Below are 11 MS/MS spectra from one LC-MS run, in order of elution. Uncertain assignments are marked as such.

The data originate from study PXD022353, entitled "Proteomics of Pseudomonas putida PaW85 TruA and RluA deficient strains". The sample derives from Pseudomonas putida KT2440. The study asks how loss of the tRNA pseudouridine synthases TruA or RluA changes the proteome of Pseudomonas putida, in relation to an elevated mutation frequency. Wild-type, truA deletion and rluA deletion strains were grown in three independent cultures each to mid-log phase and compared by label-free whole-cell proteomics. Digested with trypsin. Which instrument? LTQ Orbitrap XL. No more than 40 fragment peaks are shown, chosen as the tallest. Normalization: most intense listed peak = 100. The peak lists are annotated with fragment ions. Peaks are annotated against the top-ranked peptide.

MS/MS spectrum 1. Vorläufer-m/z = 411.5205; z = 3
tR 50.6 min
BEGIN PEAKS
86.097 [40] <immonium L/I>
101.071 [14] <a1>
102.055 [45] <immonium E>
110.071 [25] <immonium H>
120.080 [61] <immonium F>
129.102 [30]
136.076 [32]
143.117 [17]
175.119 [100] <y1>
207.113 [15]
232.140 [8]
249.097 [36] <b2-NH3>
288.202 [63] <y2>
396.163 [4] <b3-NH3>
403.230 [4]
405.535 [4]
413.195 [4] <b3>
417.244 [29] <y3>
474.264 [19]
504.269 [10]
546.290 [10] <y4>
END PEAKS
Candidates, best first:
#1 QHFC(cam)NEELR (99%)
Elemental formula: C51H77N17O17S | Monoisotopic mass: 1231.5404 Da | Explained intensity: 75% | Bonds covered: 5 of 8 | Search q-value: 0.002 | Protein: Aminoglycoside phosphotransferase domain-containing protein (PP_4684, Q88DY4)

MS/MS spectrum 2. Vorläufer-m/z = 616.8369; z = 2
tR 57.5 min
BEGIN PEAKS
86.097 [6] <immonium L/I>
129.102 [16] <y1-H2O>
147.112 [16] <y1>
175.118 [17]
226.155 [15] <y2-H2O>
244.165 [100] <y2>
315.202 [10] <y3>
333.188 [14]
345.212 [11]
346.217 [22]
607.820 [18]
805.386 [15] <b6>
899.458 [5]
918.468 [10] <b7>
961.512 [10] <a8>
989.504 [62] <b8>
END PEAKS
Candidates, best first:
#1 EIYRNEIAPK (90%)
Elemental formula: C55H89N15O17 | Monoisotopic mass: 1231.6561 Da | Explained intensity: 75% | Bonds covered: 4 of 9 | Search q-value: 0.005 | Protein: Large ribosomal subunit protein uL5 (rplE, Q88QM3)

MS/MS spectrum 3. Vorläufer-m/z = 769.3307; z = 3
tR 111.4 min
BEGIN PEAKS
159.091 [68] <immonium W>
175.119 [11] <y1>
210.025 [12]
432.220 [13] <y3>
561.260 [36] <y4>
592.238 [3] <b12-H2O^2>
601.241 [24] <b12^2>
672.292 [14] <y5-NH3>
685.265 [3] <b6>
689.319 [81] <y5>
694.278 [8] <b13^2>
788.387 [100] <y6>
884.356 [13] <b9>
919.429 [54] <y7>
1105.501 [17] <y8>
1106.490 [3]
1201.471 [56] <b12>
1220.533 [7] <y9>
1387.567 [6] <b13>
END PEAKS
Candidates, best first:
#1 M(ox)GEVHDGAATTDWMVQEQER (99%)
Elemental formula: C94H144N28O36S2 | Monoisotopic mass: 2304.9739 Da | Explained intensity: 97% | Bonds covered: 10 of 19 | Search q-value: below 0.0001 | Protein: Elongation factor G 1 (fusA, Q88QN8)

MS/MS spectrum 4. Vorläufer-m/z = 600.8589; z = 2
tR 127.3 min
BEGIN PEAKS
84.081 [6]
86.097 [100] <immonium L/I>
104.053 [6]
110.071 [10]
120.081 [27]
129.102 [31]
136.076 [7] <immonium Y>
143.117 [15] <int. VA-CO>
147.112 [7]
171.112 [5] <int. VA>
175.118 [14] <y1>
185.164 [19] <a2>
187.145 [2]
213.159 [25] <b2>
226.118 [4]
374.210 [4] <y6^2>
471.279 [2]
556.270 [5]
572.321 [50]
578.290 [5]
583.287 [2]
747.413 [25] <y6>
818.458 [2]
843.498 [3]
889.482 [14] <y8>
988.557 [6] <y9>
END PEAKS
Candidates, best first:
#1 VLVAAPAYLQR (99%)
Elemental formula: C56H93N15O14 | Monoisotopic mass: 1199.7026 Da | Explained intensity: 59% | Bonds covered: 4 of 10 | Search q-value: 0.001 | Protein: Transcriptional regulator, LysR family (PP_1853, Q88LS5)

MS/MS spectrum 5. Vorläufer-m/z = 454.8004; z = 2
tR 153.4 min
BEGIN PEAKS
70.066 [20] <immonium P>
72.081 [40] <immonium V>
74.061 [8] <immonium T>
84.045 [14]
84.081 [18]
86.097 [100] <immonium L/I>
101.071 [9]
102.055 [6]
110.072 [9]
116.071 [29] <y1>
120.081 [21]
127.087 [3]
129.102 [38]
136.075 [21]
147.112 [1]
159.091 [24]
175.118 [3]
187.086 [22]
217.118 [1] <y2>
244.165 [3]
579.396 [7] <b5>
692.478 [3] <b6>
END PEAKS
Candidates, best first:
#1 RLPVLLTP (90%)
Elemental formula: C43H77N11O10 | Monoisotopic mass: 907.5855 Da | Explained intensity: 52% | Bonds covered: 3 of 7 | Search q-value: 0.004 | Protein: Sugar fermentation stimulation protein homolog (sfsA, Q88DX7)

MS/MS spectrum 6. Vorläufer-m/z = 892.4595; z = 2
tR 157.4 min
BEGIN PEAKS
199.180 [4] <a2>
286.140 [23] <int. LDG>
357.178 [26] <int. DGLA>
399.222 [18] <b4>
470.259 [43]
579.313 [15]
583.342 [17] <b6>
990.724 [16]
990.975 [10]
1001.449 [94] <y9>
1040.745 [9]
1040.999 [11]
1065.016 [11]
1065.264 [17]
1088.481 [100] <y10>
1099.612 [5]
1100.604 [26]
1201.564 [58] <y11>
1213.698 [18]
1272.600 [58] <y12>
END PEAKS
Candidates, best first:
#1 ILDGLALSPEEEAAAER (90%)
Elemental formula: C76H126N20O29 | Monoisotopic mass: 1782.9000 Da | Explained intensity: 69% | Bonds covered: 5 of 16 | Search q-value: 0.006 | Protein: Heme oxygenase (hemO, Q88P48)

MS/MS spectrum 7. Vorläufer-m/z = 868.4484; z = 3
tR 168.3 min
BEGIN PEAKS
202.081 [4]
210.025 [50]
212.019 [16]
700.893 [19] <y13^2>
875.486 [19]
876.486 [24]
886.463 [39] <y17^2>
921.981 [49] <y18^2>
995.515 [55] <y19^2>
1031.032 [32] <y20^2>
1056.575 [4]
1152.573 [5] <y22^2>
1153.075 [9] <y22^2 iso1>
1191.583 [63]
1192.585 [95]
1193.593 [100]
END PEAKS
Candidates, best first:
#1 VSLDQAFAGQADSPLHVHLGQGLSR (90%)
Elemental formula: C113H179N35O36 | Monoisotopic mass: 2602.3252 Da | Explained intensity: 36% | Bonds covered: 6 of 24 | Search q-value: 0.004 | Protein: Ribosomal RNA small subunit methyltransferase E (rsmE, Q88D43)

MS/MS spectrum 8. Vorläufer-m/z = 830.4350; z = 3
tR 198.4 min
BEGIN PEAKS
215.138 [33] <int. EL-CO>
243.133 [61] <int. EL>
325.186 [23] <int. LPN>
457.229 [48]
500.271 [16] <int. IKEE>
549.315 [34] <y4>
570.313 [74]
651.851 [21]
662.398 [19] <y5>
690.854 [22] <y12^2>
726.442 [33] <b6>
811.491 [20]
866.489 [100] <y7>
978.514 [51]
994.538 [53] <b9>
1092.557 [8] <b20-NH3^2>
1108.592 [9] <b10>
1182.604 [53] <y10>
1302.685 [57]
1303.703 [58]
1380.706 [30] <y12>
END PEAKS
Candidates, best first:
#1 LIKEELPNGNPTGMQGFIFNIR as its M+1 isotope (90%)
Elemental formula: C112H178N30O32S | Monoisotopic mass: 2487.2944 Da | Explained intensity: 60% | Bonds covered: 7 of 21

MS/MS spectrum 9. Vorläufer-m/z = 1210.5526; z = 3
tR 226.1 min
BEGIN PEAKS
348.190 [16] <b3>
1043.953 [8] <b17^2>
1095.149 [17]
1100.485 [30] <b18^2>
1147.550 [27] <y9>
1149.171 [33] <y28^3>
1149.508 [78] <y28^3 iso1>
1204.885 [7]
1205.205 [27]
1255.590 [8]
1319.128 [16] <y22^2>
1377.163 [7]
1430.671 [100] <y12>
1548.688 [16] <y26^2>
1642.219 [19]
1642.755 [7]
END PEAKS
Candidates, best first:
#1 AIYWNDDDKGTTYREEEIPADMVELANEWR (60%)

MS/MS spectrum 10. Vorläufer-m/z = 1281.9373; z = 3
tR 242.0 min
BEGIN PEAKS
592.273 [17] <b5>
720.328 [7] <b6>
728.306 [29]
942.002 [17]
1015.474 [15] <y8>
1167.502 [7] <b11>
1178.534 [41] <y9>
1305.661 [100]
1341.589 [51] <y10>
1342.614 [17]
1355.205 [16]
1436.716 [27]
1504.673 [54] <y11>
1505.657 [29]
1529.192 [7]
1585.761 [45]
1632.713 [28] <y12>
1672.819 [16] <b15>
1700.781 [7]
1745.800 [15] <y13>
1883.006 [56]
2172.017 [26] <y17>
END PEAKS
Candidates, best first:
#1 DSNKFQFAGGDYKLTPDLTLQYYYSNLEDFYK (90%)
Elemental formula: C179H251N39O56 | Monoisotopic mass: 3842.7992 Da | Explained intensity: 44% | Bonds covered: 10 of 31 | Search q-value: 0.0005 | Protein: Outer-membrane porin E (oprE, Q88R99)

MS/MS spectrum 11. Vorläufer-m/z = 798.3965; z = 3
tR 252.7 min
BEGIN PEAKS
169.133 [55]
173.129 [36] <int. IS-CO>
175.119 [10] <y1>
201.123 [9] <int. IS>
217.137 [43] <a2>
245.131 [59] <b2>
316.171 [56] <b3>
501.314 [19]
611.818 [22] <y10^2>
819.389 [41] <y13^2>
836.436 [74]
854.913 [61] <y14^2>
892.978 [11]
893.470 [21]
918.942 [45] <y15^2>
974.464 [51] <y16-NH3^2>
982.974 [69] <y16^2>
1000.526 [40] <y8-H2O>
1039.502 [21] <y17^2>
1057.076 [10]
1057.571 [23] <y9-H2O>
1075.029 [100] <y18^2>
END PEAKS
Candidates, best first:
#1 LMALQQAWNDFGNEMISLRR (90%)
Elemental formula: C104H165N31O30S2 | Monoisotopic mass: 2392.1780 Da | Explained intensity: 78% | Bonds covered: 8 of 19 | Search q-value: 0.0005 | Protein: histidine kinase (PP_3761, Q88GG3)